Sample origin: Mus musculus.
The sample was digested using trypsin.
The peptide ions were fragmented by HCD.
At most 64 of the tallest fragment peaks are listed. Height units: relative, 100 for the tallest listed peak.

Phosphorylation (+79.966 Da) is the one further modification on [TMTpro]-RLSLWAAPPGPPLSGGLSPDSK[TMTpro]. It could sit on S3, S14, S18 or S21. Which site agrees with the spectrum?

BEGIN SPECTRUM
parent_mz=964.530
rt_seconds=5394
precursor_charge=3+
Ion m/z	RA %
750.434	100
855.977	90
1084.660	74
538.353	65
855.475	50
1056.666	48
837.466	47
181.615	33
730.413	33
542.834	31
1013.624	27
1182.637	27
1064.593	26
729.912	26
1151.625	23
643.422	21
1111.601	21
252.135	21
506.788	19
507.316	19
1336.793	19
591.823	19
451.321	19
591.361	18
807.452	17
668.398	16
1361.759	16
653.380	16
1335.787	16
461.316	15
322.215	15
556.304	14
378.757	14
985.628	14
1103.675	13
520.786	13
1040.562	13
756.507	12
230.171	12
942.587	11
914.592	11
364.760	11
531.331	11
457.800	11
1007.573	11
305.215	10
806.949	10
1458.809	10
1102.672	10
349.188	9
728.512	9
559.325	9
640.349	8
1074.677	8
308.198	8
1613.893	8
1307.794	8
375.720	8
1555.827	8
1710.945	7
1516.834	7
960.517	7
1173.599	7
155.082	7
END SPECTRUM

A modification at S3 accounts for y12(2+) at 729.912, y15(2+) at 855.475 and b7 at 1182.637, whereas one at S14 does not. There is a fit between y5 at 837.466, y15(2+) at 855.475 and b7 at 1182.637 and S3, and none between y5 at 837.466, y15(2+) at 855.475 and b7 at 1182.637 and S18. The site that agrees with y2 at 538.353, y4 at 750.434 and y15(2+) at 855.475 is S3 and not S21. Result: site S3, [TMTpro]-RLS[Phospho]LWAAPPGPPLSGGLSPDSK[TMTpro].

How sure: 99%
Fragment annotation: y1 451.321; y2 538.353; y3 653.380; y4 750.434; y4(2+) 375.720; y5 837.466; y7 1007.573; y8 1064.593; y9 1151.625; y11 1361.759; y12 1458.809; y12(2+) 729.912; y14(2+) 806.949; y15(2+) 855.475; b1 461.316; b5 1040.562; b5(2+) 520.786; b6 1111.601; b6(2+) 556.304; b7 1182.637; b7(2+) 591.823; b8(2+) 640.349; b3-98 643.422; b3-98(2+) 322.215; b4-98 756.507; b4-98(2+) 378.757; b5-98 942.587; b6-98 1013.624; b6-98(2+) 507.316; b7-98 1084.660; b7-98(2+) 542.834; b8-98(2+) 591.361; b10-98 1335.787; b10-98(2+) 668.398; internal PG 155.082; internal PPG 252.135; internal PPL 308.198; internal PPGP 349.188; internal PPGPPL 559.325; cleaved tag 305.215; y12(2+)+i 730.413; y14(2+)+i 807.452; y15(2+)+i 855.977; b10-98+i 1336.793